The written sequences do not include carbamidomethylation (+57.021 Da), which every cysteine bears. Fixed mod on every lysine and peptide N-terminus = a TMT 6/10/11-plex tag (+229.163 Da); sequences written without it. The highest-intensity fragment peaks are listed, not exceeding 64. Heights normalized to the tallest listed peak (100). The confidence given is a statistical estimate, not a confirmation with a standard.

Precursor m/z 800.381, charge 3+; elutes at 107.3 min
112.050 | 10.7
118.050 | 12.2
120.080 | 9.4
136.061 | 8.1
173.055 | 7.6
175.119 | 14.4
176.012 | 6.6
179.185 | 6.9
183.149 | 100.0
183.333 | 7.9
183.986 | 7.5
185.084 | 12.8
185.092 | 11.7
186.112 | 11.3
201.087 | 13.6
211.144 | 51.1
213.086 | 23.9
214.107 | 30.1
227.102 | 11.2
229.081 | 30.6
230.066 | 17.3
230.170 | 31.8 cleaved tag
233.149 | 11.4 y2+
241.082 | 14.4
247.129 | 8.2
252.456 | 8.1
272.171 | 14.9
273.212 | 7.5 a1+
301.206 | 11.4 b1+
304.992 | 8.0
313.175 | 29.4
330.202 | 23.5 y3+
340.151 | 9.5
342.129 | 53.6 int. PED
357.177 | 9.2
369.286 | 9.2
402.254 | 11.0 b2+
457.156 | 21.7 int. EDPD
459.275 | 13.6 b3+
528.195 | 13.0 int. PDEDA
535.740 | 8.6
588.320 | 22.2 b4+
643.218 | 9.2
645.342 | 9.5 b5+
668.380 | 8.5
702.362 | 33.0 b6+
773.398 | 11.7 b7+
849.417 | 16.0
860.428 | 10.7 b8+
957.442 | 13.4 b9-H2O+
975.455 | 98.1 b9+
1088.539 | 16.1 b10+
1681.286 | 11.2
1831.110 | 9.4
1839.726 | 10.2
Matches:
1. ATGEGGASDLPEDPDEDAIPIT, 0.99
Modified residues: only the fixed ones
Formula: C98[13C]4H160N23[15N]O42
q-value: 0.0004
From protein: E3 ubiquitin-protein ligase RNF113A (RNF113A, O15541)
Precursor neutral mass: 2398.121 Da

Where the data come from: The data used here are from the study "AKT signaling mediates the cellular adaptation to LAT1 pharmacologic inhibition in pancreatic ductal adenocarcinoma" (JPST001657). The sample under study is from Homo sapiens. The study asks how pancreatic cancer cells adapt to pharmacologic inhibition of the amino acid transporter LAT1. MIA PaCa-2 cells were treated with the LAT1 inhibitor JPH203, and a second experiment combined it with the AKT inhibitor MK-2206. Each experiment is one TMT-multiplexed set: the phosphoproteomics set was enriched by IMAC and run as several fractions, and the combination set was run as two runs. Conditions of this sample: strain: MIA PaCa-2; material: cells. The enzyme used for digestion was trypsin. Measured on Q Exactive.